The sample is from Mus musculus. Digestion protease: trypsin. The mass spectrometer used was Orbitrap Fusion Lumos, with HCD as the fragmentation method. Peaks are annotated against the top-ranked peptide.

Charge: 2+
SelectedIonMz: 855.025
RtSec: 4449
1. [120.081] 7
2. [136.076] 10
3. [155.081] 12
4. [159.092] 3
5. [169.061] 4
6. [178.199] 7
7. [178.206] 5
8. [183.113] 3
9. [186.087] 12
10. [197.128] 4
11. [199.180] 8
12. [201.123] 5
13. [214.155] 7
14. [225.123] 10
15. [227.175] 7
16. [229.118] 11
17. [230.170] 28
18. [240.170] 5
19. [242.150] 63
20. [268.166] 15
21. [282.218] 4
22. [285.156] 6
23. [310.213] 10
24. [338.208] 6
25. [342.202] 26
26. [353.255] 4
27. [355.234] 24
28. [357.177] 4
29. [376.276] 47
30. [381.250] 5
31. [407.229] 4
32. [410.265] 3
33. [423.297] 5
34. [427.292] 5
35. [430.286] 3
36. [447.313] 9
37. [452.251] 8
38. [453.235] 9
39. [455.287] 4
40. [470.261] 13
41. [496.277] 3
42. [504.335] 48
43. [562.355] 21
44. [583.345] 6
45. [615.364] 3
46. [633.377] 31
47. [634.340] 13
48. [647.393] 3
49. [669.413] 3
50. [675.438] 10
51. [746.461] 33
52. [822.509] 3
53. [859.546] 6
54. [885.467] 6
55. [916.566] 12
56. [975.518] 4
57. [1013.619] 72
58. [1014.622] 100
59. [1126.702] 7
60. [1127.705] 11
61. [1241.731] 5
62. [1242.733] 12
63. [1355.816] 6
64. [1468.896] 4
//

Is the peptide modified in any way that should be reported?
Yes, the peptide has a TMT 6/10/11-plex tag on K14.

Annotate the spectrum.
{"155.08": "internal PG", "199.18": "internal LL-28", "201.12": "internal LD-28", "214.16": "a_2", "225.12": "b_2-17", "227.18": "internal LL", "229.12": "internal LD", "230.17": "intact tag", "242.15": "b_2", "268.17": "internal LPG", "338.21": "b_3-17", "342.20": "internal LLD", "355.23": "b_3", "376.28": "y_1", "381.25": "internal LPGI", "430.29": "y_2-17", "447.31": "y_2", "455.29": "internal LLDL", "470.26": "internal QLLD", "504.34": "y_3", "583.35": "b_5", "615.36": "y_4-18", "633.38": "y_4", "746.46": "y_5", "859.55": "y_6", "916.57": "y_7", "1013.62": "y_8", "1126.70": "y_9", "1241.73": "y_10"}

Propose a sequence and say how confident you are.
IQLLDLPGIIEGAK(tmt) (high)